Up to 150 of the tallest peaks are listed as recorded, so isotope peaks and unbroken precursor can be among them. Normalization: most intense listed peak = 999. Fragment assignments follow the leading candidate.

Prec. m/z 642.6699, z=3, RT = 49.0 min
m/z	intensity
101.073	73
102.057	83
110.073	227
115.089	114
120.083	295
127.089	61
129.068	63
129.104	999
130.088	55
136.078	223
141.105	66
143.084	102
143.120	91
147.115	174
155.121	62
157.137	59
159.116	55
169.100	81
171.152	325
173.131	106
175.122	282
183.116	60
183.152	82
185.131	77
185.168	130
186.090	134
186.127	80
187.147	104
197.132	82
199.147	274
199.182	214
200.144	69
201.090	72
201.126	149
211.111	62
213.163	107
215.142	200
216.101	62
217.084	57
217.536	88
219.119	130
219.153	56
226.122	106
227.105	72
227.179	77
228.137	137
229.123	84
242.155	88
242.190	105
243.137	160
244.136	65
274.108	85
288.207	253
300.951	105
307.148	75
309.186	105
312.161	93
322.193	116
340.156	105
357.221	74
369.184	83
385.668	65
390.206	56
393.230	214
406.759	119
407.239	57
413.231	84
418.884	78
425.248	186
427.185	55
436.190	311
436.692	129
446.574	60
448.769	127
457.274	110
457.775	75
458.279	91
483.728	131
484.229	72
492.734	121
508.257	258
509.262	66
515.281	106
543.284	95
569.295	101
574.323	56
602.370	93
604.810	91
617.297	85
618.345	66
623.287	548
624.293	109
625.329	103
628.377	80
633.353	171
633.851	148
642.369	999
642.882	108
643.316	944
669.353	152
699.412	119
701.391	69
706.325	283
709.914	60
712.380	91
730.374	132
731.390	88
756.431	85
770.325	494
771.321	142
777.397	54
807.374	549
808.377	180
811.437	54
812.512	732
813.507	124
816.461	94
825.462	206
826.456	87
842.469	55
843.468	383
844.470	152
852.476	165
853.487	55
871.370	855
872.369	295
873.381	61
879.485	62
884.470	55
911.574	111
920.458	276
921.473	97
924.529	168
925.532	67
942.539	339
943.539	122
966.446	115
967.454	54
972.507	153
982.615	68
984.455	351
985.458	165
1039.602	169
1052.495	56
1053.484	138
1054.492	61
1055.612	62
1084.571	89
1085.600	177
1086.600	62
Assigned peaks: [(175.122, "y1"), (322.193, "y2"), (393.230, "y3"), (508.257, "y4"), (623.287, "y5"), (770.325, "y6"), (385.668, "y6^2+"), (871.370, "y7"), (436.190, "y7^2+"), (984.455, "y8"), (492.734, "y8^2+"), (242.190, "b2"), (357.221, "b3"), (628.377, "b6"), (699.412, "b7"), (756.431, "b8"), (843.468, "b9"), (942.539, "b10"), (1055.612, "b11"), (706.325, "y6-CH4SO"), (807.374, "y7-CH4SO"), (427.185, "y7-H2O^2+"), (920.458, "y8-CH4SO"), (966.446, "y8-H2O"), (483.728, "y8-H2O^2+"), (825.462, "b9-H2O"), (413.231, "b9-H2O^2+"), (924.529, "b10-H2O"), (216.101, "internal-AGS"), (242.155, "internal-LAG"), (274.108, "internal-DGT"), (120.083, "imm(F)"), (436.692, "y7^2+ M+1"), (484.229, "y8-H2O^2+ M+1"), (509.262, "y4 M+1"), (624.293, "y5 M+1"), (771.321, "y6 M+1"), (808.377, "y7-CH4SO M+1"), (844.470, "b9 M+1"), (872.369, "y7 M+1"), (925.532, "b10-H2O M+1"), (943.539, "b10 M+1"), (967.454, "y8-H2O M+1"), (985.458, "y8 M+1")]
Peptide call: LKDGTLAGSVLTM[Oxidation]DDAFR (prob. 0.99)
Molecular formula: C82H136N22O29S | Precursor error: +16.3 ppm | Bond coverage: 14 of 17 | Protein: N-acetylglucosamine-6-phosphate deacetylase (nagA, A0A1D2LZL7) | Protein positions: 299-316 | Taxon: Brochothrix thermosphacta | Precursor neutral mass: 1924.988 Da | Order not shown by the fragments: L1-K2, G4-L6

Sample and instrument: The sample: material: bacterial cells; medium: meat simulation medium; time: exponential growth phase. The peptides come from proteins digested with trypsin. MS/MS on Q Exactive HF-X, fragmentation by HCD.